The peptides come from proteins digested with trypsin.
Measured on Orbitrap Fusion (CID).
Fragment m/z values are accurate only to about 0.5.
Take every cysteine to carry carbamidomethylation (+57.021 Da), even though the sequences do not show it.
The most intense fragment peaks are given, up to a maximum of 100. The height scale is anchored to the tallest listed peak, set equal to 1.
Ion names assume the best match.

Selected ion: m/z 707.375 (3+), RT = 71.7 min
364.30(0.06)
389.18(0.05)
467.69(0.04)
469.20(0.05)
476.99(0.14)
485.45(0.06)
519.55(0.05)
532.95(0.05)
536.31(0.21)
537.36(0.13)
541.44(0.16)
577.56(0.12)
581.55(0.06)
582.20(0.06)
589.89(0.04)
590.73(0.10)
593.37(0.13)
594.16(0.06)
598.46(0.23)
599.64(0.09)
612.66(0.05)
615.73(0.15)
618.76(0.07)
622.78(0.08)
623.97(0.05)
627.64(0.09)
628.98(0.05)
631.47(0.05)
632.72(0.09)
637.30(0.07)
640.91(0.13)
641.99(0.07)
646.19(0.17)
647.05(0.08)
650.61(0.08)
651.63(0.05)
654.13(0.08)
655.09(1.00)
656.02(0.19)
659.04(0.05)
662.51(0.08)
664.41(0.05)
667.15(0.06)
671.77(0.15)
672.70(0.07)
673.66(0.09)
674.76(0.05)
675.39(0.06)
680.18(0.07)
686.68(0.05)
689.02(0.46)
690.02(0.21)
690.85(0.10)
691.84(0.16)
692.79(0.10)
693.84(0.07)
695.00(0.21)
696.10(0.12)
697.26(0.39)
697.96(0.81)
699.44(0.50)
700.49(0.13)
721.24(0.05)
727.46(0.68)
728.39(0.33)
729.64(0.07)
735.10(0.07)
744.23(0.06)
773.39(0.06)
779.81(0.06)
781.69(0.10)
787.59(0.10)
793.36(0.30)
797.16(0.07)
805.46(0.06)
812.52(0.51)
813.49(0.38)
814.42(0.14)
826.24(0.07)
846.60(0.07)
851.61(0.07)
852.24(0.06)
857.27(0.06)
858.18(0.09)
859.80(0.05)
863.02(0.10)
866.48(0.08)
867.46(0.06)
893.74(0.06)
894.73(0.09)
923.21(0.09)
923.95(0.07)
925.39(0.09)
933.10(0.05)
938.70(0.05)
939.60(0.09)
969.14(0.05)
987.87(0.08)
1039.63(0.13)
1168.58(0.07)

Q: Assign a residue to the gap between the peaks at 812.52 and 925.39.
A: Gap: 112.87 | Match: leucine or isoleucine (L/I) | Residue mass: 113.08

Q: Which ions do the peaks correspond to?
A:
389.18 → y3+ +IEK
536.31 → y4+ +F
699.44 → y5+ +Y
812.52 → y6+ +L
925.39 → y7+ +I
1039.63 → y8+ +N
1168.58 → y9+ +E
697.26 → y11++ +PQ
727.46 → b6+
476.99 → b8++ +PQ
541.44 → b9++ +E
655.09 → b11++ +NI
793.36 → b13++ +LY
866.48 → b14++ +F
923.21 → b15++ +I
987.87 → b16++ +E
598.46 → b5+ or b10++
700.49 → y5+ isotope
728.39 → b6+ isotope

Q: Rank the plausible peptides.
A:
#1 SRWPAEPQENILYFIEK (secure)

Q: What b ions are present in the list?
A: b6, b8, b9, b11, b13, b14, b15 and b16.